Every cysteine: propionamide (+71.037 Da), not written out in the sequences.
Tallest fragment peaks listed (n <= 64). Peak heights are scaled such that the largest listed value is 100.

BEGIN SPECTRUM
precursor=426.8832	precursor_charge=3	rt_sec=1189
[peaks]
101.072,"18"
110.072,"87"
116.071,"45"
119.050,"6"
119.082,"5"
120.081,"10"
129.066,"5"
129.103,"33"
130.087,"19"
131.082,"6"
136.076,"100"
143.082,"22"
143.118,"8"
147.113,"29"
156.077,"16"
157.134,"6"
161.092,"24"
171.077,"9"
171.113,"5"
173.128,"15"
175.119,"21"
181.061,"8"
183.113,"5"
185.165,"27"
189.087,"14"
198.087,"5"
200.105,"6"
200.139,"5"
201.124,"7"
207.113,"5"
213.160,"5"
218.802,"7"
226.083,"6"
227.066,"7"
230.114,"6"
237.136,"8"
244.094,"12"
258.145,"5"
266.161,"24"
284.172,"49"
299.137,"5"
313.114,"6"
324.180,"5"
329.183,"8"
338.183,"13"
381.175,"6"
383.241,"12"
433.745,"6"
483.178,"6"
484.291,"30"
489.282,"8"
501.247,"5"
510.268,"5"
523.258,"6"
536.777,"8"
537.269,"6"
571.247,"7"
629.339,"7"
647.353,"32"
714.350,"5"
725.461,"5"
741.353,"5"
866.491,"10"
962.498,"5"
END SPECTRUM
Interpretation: STQDSLYTVHK
Match confidence: firm, 99%
Alternative assignments: -
Mods: none
Formula: C55H87N15O20
Calculated monoisotopic mass: 1277.6252 Da
Mass error: +2.0 ppm
Explained intensity: 65%
Bonds covered: 7 of 10
What each peak is:
147.113: y(1)
284.172: y(2)
383.241: y(3)
484.291: y(4)
647.353: y(5)
324.180: y(5)²⁺
962.498: y(8)
189.087: b(2)
129.103: y(1)-H2O
130.087: y(1)-NH3
266.161: y(2)-H2O
629.339: y(5)-H2O
536.777: y(9)-H2O²⁺
537.269: y(9)-NH3²⁺
171.077: b(2)-H2O
299.137: b(3)-H2O
161.092: a(2)
173.128: int SL-CO
183.113: int SL-H2O
201.124: int SL
230.114: int TQ
237.136: int VH
244.094: int QD
338.183: int TVH
501.247: int YTVH
101.072: immonium Q
110.072: immonium H
136.076: immonium Y

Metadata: enzyme=trypsin. The mass spectrometer was Q Exactive.